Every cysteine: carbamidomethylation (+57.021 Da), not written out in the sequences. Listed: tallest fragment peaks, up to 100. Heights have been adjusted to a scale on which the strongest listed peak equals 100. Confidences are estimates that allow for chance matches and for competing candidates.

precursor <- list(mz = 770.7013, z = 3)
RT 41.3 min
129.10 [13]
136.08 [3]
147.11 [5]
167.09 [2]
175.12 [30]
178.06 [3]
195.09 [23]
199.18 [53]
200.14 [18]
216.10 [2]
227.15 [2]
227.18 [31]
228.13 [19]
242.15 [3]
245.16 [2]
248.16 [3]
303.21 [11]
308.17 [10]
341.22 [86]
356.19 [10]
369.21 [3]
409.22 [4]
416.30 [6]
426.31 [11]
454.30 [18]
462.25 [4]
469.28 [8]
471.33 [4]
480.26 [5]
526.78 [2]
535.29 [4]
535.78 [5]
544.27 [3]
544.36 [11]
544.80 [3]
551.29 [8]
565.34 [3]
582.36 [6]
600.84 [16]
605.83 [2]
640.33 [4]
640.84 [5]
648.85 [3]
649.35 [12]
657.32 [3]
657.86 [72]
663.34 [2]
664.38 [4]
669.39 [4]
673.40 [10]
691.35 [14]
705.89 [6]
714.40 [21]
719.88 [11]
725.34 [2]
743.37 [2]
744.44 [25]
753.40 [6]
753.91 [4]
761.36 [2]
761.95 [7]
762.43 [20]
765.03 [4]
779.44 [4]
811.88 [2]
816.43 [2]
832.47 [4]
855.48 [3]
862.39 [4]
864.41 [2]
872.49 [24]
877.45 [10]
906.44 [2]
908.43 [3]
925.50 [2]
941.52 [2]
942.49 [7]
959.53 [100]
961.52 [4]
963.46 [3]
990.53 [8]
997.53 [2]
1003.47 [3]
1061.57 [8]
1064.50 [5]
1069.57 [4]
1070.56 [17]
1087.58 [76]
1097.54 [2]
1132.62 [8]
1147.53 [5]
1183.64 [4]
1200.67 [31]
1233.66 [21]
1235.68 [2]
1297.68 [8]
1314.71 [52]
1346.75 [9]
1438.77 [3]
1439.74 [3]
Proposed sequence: KIM(+15.99)DALQDTDVTTHNDFTTK
Assignment confidence: fairly high, 90%
PTMs: oxidation on M3; Backbone bonds with an ion: 9 of 19; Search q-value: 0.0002; Protein: Vitellogenin domain-containing protein (pum2, A0A8C4GTF6); Observed mass: 2309.082 Da; Residues the ladder does not order: K1-L6, D8-D10, N15-T18
Peak annotations:
129.10  y1-H2O
147.11  y1
248.16  y2
725.34  y6
765.03  p-NH3+++
811.88  y14++
816.43  b7
862.39  y7
963.46  y8
1064.50  y9
1147.53  b10

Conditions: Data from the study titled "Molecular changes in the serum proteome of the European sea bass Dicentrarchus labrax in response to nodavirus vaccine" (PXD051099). The sample was sourced from Dicentrarchus labrax. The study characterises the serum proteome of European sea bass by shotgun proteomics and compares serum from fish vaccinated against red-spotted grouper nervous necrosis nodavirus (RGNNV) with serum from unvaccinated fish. The sample: material: blood serum. Enzyme used for proteolysis: trypsin. Mass spectrometer used: Orbitrap Exploris 480.